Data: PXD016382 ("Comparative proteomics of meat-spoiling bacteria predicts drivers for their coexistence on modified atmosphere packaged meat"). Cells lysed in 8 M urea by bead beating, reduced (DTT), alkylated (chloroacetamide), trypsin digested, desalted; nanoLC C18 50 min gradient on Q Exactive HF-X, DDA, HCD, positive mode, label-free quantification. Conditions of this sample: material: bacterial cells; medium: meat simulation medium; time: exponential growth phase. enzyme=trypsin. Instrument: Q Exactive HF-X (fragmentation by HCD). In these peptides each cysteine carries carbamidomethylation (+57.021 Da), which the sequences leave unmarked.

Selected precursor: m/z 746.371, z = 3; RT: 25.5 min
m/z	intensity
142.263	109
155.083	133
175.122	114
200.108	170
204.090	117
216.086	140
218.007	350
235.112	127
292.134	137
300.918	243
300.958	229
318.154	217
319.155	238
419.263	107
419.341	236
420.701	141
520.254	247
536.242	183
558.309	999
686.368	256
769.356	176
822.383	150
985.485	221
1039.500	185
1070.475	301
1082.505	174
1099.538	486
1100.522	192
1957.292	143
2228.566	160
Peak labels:
  175.122 y1
  200.108 internal AQ
  558.309 y5
  686.368 y6
  769.356 b7
  822.383 b8-H2O
  985.485 y9
  1039.500 b10
  1082.505 y10-NH3
  1099.538 y10
Top hit: EPAQQSQAQAVNGNQQPNATR (fairly confident, 90%)
Modified residues: none
Monoisotopic mass: 2236.0581 Da
Share of listed intensity explained: 44%
Backbone bonds with an ion: 7 of 20
Species: Brochothrix thermosphacta